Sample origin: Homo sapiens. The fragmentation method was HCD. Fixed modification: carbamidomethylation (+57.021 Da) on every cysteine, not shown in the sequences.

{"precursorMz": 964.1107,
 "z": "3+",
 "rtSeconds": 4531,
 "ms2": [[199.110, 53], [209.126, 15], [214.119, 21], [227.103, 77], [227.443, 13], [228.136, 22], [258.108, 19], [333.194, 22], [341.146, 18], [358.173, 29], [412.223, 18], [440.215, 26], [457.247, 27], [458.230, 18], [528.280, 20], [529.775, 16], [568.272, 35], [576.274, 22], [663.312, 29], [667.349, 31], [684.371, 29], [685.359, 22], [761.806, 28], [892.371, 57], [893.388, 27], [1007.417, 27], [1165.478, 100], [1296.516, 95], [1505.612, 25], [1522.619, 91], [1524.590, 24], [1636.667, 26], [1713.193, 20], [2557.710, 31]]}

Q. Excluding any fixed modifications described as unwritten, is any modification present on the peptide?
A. No, none.

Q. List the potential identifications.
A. {"SGVNVAGVSLQELNPEMGTDNDSENWK": 0.99}

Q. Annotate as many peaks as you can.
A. 333.194: y_2, 576.274: y_4, 663.312: y_5, 892.371: y_7, 1007.417: y_8, 1165.478: y_10, 1296.516: y_11, 1522.619: y_13, 761.806: y_13(2+), 1636.667: y_14, 358.173: b_4, 457.247: b_5, 528.280: b_6, 684.371: b_8, 1505.612: y_13-17, 341.146: b_4-17, 440.215: b_5-17, 568.272: b_7-17, 667.349: b_8-17, 199.110: internal-PE-28, 214.119: internal-VN, 227.103: internal-PE, 228.136: internal-LN, 258.108: internal-QE, 458.230: internal-SLQE